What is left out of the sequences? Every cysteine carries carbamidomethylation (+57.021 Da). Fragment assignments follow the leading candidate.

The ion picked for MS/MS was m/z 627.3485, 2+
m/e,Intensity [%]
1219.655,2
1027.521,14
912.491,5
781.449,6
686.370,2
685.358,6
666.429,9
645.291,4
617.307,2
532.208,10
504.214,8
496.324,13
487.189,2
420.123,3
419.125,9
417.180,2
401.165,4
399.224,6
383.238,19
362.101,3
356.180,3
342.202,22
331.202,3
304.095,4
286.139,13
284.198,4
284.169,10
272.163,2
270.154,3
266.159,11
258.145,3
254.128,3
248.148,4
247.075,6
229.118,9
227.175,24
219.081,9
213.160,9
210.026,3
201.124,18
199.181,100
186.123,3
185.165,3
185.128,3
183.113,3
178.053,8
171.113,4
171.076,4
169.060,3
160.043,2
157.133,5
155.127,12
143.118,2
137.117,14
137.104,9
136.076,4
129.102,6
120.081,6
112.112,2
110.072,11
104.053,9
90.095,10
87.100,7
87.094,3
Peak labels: 155.13 [y1 +K[Label:13C(6)15N(2)]], 284.17 [y2 +E], 383.24 [y3 +V], 496.32 [y4 +I], 666.43 [y6 +GI], 781.45 [y7 +D], 912.49 [y8 +M], 1027.52 [y9 +D], 227.18 [b2 +LL], 342.20 [b3 +D], 645.29 [b6 +MDG], 137.12 [y1-H2O], 266.16 [y2-H2O], 199.18 [a2], 143.12 [int. GI-CO], 171.11 [int. GI], 185.17 [int. IV-CO], 201.12 [int. LD-CO], 213.16 [int. IV], 219.08 [int. DM-CO], 229.12 [int. LD], 247.08 [int. DM], 284.20 [int. GII], 286.14 [int. DGI], 304.10 [int. MDG], 362.10 [int. DMD], 399.22 [int. DGII], 417.18 [int. MDGI], 419.13 [int. DMDG], 104.05 [immonium M]
Plausible peptides:
1) LLDMDGIIVEK[Label:13C(6)15N(2)] [99%]
Modifications: a heavy SILAC label on K11
Error: -0.3 ppm
Bonds covered: 9 of 10
Protein match: Eukaryotic translation initiation factor 3 subunit A (EIF3A, Q14152)
Protein positions: 341-351

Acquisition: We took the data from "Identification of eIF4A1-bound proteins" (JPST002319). Material from Homo sapiens was analysed. The study identifies proteins bound to the translation initiation factor eIF4A1 in HEK293 cells. Lysates from unlabelled naive cells and heavy-labelled cells expressing SBP-tagged eIF4A1 were subjected to streptavidin pulldown and pooled for a single SILAC LC-MS/MS analysis. Experimental condition: strain: HEK293; material: cells; extract: streptavidin pulldown; silac mix: light naive cells vs heavy SBP-tagged eIF4A1-expressing cells. The peptides come from proteins digested with trypsin. Mass spectrometer used: Q Exactive.